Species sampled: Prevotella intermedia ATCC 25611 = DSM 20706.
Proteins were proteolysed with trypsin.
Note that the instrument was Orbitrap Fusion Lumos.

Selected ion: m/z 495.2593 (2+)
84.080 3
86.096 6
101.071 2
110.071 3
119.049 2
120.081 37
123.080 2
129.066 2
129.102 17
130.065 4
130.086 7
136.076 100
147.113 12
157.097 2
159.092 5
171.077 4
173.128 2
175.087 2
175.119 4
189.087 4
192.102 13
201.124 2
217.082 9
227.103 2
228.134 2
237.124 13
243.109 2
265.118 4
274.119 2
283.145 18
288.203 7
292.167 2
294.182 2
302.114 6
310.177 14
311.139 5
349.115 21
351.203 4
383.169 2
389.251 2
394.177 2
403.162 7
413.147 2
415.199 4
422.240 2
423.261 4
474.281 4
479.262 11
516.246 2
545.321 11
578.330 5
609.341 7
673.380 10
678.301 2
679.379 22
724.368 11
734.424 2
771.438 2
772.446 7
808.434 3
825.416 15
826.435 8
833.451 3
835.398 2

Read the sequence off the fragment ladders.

Neutral precursor mass: 988.504 Da, from m/z 495.2593 at charge 2+.

y-ion series, C-terminus onward, starting at 19.018 (water plus a proton):
y1 147.113: +128.095 = K
y2 294.182: +147.069 = F
y3 351.203: +57.021 = G
y4 422.240: +71.037 = A
y5 479.262: +57.022 = G
y6 578.330: +99.068 = V
y7 679.379: +101.049 = T
Subtract the last y ion from the whole peptide (MH+): 310.13 = a gap consistent with F + Y

Combined: (310.13 Da)TVGAGFK. These steps give only the mass of each gap.

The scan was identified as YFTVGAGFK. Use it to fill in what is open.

310.13 = YF (calculated 310.132)
Peptide mass: 988.502 Da (calculated).

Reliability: firm
Fragment assignments: 136.076 Imm-Y, 120.081 Imm-F, 679.379 y7, 283.145 a2, 129.102 y1-H2O, 147.113 y1, 479.262 y5, 130.086 y1-NH3, 578.330 y6, 311.139 b2, 351.203 y3, 84.080 Imm-K-NH3, 808.434 y8-H2O, 201.124 int(TV), 294.182 y2, 394.177 b3-H2O, 101.071 int(GA-CO), 422.240 y4, 129.066 int(GA), 173.128 int(TV-CO), 228.134 int(VGA), 157.097 int(VG)